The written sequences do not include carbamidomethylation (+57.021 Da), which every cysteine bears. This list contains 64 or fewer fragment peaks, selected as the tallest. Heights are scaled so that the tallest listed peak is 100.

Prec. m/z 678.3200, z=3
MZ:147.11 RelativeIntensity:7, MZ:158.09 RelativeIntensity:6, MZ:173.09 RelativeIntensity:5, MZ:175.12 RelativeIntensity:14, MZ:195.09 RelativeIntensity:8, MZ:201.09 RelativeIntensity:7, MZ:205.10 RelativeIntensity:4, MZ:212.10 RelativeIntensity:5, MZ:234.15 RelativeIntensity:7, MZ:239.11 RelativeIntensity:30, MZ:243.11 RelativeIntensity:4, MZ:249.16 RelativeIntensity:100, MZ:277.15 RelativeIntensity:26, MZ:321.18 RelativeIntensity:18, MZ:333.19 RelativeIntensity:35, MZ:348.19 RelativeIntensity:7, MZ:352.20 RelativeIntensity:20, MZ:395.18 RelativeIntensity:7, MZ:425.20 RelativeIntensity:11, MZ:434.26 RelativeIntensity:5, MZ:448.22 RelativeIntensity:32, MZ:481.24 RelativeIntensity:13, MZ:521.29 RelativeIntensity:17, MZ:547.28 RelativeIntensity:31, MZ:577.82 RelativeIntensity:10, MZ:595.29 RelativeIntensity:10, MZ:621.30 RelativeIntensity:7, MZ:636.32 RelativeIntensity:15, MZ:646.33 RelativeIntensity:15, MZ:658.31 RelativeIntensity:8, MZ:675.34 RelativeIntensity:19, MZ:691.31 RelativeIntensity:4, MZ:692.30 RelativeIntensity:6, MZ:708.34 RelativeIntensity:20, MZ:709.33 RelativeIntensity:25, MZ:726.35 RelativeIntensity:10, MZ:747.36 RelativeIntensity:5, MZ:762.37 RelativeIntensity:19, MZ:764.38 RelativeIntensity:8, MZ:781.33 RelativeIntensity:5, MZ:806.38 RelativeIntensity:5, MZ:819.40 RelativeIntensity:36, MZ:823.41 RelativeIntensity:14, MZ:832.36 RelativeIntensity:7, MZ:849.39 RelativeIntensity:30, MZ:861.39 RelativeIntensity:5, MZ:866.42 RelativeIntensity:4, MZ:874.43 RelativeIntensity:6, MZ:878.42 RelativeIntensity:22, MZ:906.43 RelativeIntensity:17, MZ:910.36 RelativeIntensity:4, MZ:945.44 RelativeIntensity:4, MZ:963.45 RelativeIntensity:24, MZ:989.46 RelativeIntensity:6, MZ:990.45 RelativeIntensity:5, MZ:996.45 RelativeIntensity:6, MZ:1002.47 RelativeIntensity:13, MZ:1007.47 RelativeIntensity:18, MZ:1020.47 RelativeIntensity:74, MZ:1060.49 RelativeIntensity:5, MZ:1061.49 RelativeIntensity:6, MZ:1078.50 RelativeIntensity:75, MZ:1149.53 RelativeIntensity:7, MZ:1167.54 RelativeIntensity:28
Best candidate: THLENNR(+0.98)FGGSGSQVDSAR
Conf.: confident
PTMs: citrullination on R7; Precursor error: +1.1 ppm; Matched intensity: 52%; Source protein: 26S proteasome non-ATPase regulatory subunit 2 (PSMD2, Q13200); Taxon: Homo sapiens; Precursor neutral mass: 2031.938 Da; Order not fixed by the main ion series: T1-H2, S17-A18
What each peak is:
| m/z | ion |
|---|---|
| 175.12 | y1 +R |
| 333.19 | y3 +SA |
| 448.22 | y4 +D |
| 547.28 | y5 +V |
| 675.34 | y6 +Q |
| 762.37 | y7 +S |
| 819.40 | y8 +G |
| 906.43 | y9 +S |
| 963.45 | y10 +G |
| 1020.47 | y11 +G |
| 1167.54 | y12 +F |
| 239.11 | b2 +TH |
| 352.20 | b3 +L |
| 481.24 | b4 +E |
| 595.29 | b5 +N |
| 709.33 | b6 +N |
| 866.42 | b7 +R(+0.98) |
| 158.09 | y1-NH3 |
| 658.31 | y6-NH3 |
| 945.44 | y10-H2O |
| 1002.47 | y11-H2O |
| 1149.53 | y12-H2O |
| 691.31 | b6-H2O |
| 692.30 | b6-NH3 |
| 849.39 | b7-NH3 |
| 425.20 | b7-NH3(2+) |
| 996.45 | b8-NH3 |
| 205.10 | internal-FG |

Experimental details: The sample is from Homo sapiens. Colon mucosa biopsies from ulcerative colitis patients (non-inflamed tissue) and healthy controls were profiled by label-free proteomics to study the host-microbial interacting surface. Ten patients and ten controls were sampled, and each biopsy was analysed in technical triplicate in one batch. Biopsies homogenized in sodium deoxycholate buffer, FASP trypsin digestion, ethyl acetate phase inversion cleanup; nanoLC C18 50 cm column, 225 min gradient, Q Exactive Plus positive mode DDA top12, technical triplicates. The sample: material: colon mucosa biopsy (sigmoid); clinical group: ulcerative colitis (non-inflamed tissue); method: nanoLC C18, Q Exactive Plus, positive DDA, label-free. Digestion protease: trypsin. Fragmentation technique: HCD.